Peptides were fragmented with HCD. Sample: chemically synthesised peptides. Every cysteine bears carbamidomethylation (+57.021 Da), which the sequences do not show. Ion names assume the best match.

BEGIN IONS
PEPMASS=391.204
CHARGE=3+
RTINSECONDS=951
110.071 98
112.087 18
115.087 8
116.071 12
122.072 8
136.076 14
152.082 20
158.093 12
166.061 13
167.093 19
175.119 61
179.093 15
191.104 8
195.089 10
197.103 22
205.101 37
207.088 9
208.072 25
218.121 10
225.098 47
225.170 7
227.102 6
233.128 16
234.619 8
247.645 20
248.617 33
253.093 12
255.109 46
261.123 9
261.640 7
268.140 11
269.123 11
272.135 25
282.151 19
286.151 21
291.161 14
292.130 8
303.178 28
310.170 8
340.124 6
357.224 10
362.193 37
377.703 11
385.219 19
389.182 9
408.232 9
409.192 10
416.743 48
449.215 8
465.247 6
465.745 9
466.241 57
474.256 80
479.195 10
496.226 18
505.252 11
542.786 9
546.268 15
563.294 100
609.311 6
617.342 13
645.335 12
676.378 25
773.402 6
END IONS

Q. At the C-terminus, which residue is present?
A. R = arginine.

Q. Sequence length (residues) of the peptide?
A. It contains 9 residues.

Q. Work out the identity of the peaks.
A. {"H immonium": 110.071, "R-NH3 immonium": 112.087, "Y immonium": 136.076, "y1-NH3+": 158.093, "y1+": 175.119, "a2+": 197.103, "b2-H2O+": 207.088, "b2+": 225.098, "int PY-CO": 233.128, "b4++": 248.617, "int HD": 253.093, "int PY": 261.123, "int DR": 272.135, "y4++": 282.151, "y2-NH3+": 286.151, "int YQ": 292.130, "y2+": 303.178, "b3+": 340.124, "y8+++": 362.193, "int DRL": 385.219, "int PYQ": 389.182, "y6-NH3++": 408.232, "int HDR": 409.192, "y6++": 416.743, "y3-NH3+": 449.215, "y7-H2O++": 465.247, "y7-NH3++": 465.745, "y3+": 466.241, "y7++": 474.256, "b4-NH3+": 479.195, "b4+": 496.226, "y8++": 542.786, "y4-NH3+": 546.268, "y4+": 563.294, "b5+": 609.311, "y5+": 676.378}

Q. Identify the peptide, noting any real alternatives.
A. SHDRLPYQR - 99%